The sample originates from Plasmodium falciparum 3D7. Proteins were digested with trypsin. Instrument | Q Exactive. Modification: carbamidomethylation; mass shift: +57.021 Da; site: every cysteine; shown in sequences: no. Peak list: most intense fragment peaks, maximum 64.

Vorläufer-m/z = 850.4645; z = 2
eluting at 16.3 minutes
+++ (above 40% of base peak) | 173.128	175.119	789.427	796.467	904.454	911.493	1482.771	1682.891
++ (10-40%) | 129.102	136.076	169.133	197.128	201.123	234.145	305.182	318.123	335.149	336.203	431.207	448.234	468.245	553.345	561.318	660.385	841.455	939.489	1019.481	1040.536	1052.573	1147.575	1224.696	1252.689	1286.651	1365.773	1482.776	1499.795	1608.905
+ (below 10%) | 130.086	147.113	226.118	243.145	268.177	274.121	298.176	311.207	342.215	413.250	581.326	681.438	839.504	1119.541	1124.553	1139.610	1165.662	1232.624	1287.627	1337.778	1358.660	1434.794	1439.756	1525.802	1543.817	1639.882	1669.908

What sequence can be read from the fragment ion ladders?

The neutral mass calculated from the precursor m/z 850.4645 and charge 2+ is 1698.914 Da.

The y ions, taken from the C-terminus, build up from water plus a proton (19.018):
y1 175.119: +156.101 = R
y2 335.149: +160.030 = C(+57.02)
y3 448.234: +113.085 = L/I
y4 561.318: +113.084 = L/I
y5 660.385: +99.067 = V
y6 789.427: +129.042 = E
y7 904.454: +115.027 = D
y8 1019.481: +115.027 = D
y9 1147.575: +128.094 = K
y? 1499.795: +352.220 = unidentified residues
Beyond the last y ion, up to the whole peptide (MH+): 200.13 = perhaps L/I + S, or T + V (order unknown)

b series | from N-terminus | start H+ (1.007):
b2 201.123: +200.116 = perhaps L/I + S, or T + V (order unknown)
b3 298.176: +97.053 = P
b5 553.345: +255.169 = perhaps R + V (order unknown)
b6 681.438: +128.093 = K
b7 796.467: +115.029 = D
b8 911.493: +115.026 = D
b9 1040.536: +129.043 = E
b10 1139.610: +99.074 = V
b11 1252.689: +113.079 = L/I
b12 1365.773: +113.084 = L/I
b13 1525.802: +160.029 = C(+57.02)
Step from the last b ion to MH+ less water: 156.11 = R

These steps get as far as [200.116]P[255.169]KDDEVLLCR, leaving the gaps open. Each L may be isoleucine.

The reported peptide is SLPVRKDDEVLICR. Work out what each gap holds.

200.116 = SL (calculated 200.116)
255.169 = VR (calculated 255.170)
The peptide's calculated mass is 1698.909 Da.

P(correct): 99%
Fragment matches: 169.133 is internal PV-CO; 173.128 is a2+; 175.119 is y1+; 197.128 is internal PV; 201.123 is b2+; 274.121 is internal IC; 298.176 is b3+; 318.123 is y2-NH3+; 335.149 is y2+; 431.207 is y3-NH3+; 448.234 is y3+; 553.345 is b5+; 561.318 is y4+; 660.385 is y5+; 681.438 is b6+; 789.427 is y6+; 796.467 is b7+; 841.455 is p-H2O++; 904.454 is y7+; 911.493 is b8+; 1019.481 is y8+; 1040.536 is b9+; 1139.610 is b10+; 1147.575 is y9+; 1224.696 is a11+; 1252.689 is b11+; 1286.651 is y10-NH3+; 1337.778 is a12+; 1365.773 is b12+; 1482.776 is y12-NH3+; 1499.795 is y12+; 1525.802 is b13+